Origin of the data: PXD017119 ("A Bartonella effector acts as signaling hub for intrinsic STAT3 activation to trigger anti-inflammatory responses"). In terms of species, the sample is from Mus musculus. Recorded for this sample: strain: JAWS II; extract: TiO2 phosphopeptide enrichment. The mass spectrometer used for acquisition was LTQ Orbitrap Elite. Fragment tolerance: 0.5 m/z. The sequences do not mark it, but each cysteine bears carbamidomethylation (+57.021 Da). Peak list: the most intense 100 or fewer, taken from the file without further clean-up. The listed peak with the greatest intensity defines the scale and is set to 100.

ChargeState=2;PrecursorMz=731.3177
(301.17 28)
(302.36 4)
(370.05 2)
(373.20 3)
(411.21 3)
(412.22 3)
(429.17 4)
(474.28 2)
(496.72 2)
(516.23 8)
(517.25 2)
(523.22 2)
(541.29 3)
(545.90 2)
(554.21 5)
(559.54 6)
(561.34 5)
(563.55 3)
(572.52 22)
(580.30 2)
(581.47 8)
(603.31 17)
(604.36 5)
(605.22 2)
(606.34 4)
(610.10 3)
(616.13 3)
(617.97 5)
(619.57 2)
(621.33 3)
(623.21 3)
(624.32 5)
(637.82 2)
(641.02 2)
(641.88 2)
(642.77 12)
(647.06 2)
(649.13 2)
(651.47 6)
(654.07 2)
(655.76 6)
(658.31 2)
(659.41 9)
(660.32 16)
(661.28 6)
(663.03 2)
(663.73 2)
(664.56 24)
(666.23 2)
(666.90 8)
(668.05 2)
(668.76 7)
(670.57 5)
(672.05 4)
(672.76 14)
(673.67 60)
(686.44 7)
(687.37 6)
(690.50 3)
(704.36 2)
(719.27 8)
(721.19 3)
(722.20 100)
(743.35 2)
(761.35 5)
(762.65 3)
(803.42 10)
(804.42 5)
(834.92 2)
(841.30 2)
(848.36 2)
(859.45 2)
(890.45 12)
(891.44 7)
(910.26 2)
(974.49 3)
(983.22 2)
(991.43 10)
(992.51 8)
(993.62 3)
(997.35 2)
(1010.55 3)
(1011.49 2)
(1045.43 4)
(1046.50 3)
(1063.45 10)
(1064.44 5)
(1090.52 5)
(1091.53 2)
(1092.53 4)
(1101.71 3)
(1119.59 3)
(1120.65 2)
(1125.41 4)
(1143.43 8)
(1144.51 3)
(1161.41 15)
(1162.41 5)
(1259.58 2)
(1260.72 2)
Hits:
- AMS(ph)TTSVTSSQPGK | 98%
PTMs: phosphorylation on S3; Molecular formula: C55H97N16O26PS; Calculated mass: 1460.6218 Da; Share of listed intensity explained: 49%
Fragment assignments:
- 722.20: parent-H2O++
- 301.17: y3+
- 603.31: y6+
- 660.32: b7-H3PO4+
- 1161.41: b11+
- 890.45: y9+
- 991.43: y10+
- 803.42: y8+
- 1063.45: b11-H3PO4+
- 516.23: y5+
- 581.47: y12-H3PO4++
- 1143.43: b11-H2O+
- 891.44: y9+ iso1
- 661.28: b7-H3PO4+ iso1
- 761.35: b8-H3PO4+
- 1162.41: b11+ iso1
- 561.34: b6-H3PO4+
- 604.36: y6+ iso1
- 554.21: b5-H2O+
- 804.42: y8+ iso1
- 1064.44: b11-H3PO4+ iso1
- 1092.53: y11+
- 429.17: y4+
- 412.22: y4-NH3+
- 974.49: y10-NH3+
- 373.20: b4-H3PO4+
- 1144.51: b11-H2O+ iso1
- 411.21: y4-H2O+
- 474.28: b5-H3PO4+
- 704.36: y7+
- 841.30: b8-H2O+
- 848.36: b9-H3PO4+
- 859.45: b8+
- 1259.58: y12+
- 370.05: b3+
- 517.25: y5+ iso1